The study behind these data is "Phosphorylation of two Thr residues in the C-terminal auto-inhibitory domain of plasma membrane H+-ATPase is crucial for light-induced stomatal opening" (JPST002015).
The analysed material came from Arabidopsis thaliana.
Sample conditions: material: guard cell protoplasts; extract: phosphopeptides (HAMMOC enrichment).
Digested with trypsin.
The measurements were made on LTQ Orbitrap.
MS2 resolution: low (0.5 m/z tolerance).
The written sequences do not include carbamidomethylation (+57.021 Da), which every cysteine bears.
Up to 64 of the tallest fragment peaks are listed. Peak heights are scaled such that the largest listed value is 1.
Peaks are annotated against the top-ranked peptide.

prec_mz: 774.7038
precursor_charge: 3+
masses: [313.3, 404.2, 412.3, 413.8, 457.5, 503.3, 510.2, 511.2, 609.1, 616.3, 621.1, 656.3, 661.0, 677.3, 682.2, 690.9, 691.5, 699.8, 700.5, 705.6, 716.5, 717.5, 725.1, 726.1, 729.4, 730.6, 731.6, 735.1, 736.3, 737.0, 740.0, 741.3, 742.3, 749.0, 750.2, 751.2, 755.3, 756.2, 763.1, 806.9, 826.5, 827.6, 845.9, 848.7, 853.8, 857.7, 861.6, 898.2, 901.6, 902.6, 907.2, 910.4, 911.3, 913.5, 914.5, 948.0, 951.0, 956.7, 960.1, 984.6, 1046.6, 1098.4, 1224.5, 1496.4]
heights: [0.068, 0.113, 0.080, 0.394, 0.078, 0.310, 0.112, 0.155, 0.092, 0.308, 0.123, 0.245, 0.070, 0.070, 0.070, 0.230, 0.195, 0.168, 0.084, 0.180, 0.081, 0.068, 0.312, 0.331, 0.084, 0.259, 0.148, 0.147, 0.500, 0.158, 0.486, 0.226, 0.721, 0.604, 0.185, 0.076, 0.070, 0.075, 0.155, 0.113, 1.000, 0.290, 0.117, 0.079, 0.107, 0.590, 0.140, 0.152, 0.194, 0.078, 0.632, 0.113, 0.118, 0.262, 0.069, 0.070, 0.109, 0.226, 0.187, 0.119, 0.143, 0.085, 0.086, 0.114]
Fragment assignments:
- 404.2: y3+
- 503.3: y4+
- 616.3: y5+
- 729.4: y6+
- 826.5: y7+
- 413.8: y7++
- 913.5: y8+
- 457.5: y8++
- 984.6: y9+
- 1098.4: y10+
- 806.9: y15++
- 857.7: y16++
- 907.2: y17++
- 956.7: y18++
- 510.2: b4+
- 609.1: b5+
- 1224.5: b11+
- 705.6: b13++
- 749.0: b14++
- 853.8: b16++
- 910.4: b17++
- 960.1: b18++
- 848.7: y16-H2O++
- 313.3: b3-H3PO4+
- 412.3: b4-H3PO4+
- 511.2: b5-H3PO4+
- 621.1: b12-H3PO4++
- 661.0: b12-H2O++
- 656.3: b13-H3PO4++
- 699.8: b14-H3PO4++
- 740.0: b14-H2O++
- 861.6: b17-H3PO4++
- 901.6: b17-H2O++
- 911.3: b18-H3PO4++
- 951.0: b18-H2O++
- 682.2: a6+
- 742.3: parent-H3PO4+++
- 827.6: y7+ 13C
- 914.5: y8+ 13C
Interpretation: S(+79.97)NEVVTDGDKVNASPLLVNDR
Match confidence: 99%
Calculated mass: 2321.0900 Da
Explained intensity: 69%
Neutral mass: 2321.090 Da
Residues whose order the peaks leave open: S1-E3, D7-V11, N19-R21